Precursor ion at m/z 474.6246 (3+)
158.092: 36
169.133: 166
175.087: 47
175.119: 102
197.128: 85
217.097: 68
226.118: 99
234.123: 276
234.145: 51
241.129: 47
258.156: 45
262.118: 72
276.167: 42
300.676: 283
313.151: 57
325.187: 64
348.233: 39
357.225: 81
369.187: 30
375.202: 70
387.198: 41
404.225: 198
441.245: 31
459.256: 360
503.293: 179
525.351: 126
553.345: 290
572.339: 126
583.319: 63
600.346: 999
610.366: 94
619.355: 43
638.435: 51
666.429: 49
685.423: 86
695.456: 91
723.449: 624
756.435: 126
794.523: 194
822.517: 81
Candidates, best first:
* TRVPVIGVPVQTR | confident
Mods: none
Molecular formula: C63H112N20O17
Monoisotopic mass: 1420.8514 Da
Explained intensity: 72%
Cleavages seen: 10 of 12
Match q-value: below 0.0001
Protein: N5-carboxyaminoimidazole ribonucleotide mutase (purE, Q5LV09)
Observed mass: 1420.852 Da
Residues whose order the peaks leave open: T1-R2, P4-V5
What each peak is:
  175.119 y1
  276.167 y2
  404.225 y3
  503.293 y4
  600.346 y5
  300.676 y5 2+
  756.435 y7
  258.156 b2
  357.225 b3
  553.345 b5
  666.429 b6
  723.449 b7
  822.517 b8
  158.092 y1-NH3
  387.198 y3-NH3
  583.319 y5-NH3
  241.129 b2-NH3
  525.351 a5
  638.435 a6
  695.456 a7
  794.523 a8
  169.133 int(VP-CO)
  197.128 int(VP)
  325.187 int(PVQ)
Probably mixed in: NFLLPQSK, charge 2, m/z 473.77; its peaks: y2 234.145, b2 262.118, b3 375.202, y4 459.256, y5 572.339, y6 685.423

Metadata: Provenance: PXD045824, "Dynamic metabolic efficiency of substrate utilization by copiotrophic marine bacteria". The study covers Alteromonas macleodii and Ruegeria pomeroyi DSS-3. Experimental condition: strain: DSS-3; material: cells; medium: acetate. Digestion of the proteins employed trypsin. Instrument used: Orbitrap Fusion.